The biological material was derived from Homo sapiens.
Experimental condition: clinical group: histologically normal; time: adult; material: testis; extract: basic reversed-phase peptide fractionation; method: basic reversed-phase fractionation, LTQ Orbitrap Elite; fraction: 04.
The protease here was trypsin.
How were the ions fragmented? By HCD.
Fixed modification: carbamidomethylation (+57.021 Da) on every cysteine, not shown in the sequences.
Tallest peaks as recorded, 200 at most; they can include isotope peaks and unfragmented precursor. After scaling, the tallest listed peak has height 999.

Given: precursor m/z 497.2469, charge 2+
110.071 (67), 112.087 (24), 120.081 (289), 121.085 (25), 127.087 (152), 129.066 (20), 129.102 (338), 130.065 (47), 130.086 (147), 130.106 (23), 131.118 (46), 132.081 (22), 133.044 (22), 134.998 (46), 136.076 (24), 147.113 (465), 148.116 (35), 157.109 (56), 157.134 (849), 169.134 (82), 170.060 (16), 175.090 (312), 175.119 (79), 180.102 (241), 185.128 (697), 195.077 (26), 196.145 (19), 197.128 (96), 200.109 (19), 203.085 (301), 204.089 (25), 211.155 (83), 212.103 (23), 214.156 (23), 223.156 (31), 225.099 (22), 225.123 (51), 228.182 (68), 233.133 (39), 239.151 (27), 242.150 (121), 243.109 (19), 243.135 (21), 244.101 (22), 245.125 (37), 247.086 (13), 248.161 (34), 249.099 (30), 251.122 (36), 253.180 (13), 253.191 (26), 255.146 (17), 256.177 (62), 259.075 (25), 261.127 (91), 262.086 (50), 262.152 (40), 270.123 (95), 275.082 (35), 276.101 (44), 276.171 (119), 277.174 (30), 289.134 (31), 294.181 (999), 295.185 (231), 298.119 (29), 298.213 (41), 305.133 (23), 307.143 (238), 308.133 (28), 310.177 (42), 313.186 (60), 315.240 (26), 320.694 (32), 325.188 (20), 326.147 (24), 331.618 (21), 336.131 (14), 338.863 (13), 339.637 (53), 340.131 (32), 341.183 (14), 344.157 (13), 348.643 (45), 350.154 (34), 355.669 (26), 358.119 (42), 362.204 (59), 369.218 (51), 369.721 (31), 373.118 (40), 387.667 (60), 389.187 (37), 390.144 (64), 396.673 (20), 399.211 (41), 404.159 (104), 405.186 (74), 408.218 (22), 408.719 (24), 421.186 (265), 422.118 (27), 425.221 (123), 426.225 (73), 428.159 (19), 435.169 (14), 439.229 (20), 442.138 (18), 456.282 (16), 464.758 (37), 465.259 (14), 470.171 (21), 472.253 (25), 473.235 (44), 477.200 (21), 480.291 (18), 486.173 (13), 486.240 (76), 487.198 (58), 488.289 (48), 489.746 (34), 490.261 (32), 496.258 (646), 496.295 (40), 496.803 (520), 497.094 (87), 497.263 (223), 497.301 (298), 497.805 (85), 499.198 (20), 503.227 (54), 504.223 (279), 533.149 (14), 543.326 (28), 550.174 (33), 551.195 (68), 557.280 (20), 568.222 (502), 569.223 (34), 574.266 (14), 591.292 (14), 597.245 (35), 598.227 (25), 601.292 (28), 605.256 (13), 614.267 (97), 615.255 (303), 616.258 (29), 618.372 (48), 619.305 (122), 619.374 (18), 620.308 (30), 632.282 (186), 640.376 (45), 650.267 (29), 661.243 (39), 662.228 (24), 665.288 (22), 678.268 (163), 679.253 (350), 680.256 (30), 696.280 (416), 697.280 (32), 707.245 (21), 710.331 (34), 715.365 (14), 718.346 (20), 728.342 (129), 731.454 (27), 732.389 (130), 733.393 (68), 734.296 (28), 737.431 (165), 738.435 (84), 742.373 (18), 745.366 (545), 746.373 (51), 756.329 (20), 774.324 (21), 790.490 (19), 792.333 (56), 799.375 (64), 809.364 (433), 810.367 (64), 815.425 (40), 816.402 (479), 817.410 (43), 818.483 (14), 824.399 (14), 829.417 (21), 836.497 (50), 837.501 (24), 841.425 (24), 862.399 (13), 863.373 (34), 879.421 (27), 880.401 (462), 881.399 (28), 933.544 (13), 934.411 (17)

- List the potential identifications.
  IALQM[Oxidation]NCK
Probability correct: 99%

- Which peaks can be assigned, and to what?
  - 129.102: y1-18
- 130.086: y1-17
- 130.106: y1-18 isotope
- 133.044: imm(C(cam))
- 147.113: y1
- 148.116: y1 isotope
- 157.134: a2
- 185.128: b2
- 276.101: y4-17(2+)
- 289.134: y2-18
- 298.213: b3
- 307.143: y2
- 313.186: ALQ internal
- 340.131: y5-17(2+)
- 348.643: y5(2+)
- 389.187: LQM[Oxidation] internal
- 390.144: QM[Oxidation]N internal
- 396.673: y6-17(2+)
- 404.159: y3-17
- 405.186: y6(2+)
- 421.186: y3
- 422.118: M[Oxidation]NC internal
- 503.227: LQM[Oxidation]N internal
- 504.223: y4-64
- 550.174: QM[Oxidation]NC internal
- 551.195: y4-17
- 568.222: y4
- 569.223: y4 isotope
- 632.282: y5-64
- 679.253: y5-17
- 680.256: y5-17 isotope
- 696.280: y5
- 697.280: y5 isotope
- 745.366: y6-64
- 746.373: y6-64 isotope
- 792.333: y6-17
- 809.364: y6
- 810.367: y6 isotope
- 816.402: y7-64
- 817.410: y7-64 isotope
- 863.373: y7-17
- 880.401: y7
- 881.399: y7 isotope

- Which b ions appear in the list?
  b2 and b3.

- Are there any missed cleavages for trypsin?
  There are none.

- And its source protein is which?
  Piwi-like protein 1 (PIWIL1, Q96J94), residues 604 to 611.

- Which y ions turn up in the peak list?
  y1, y2, y3, y4, y5, y6 and y7.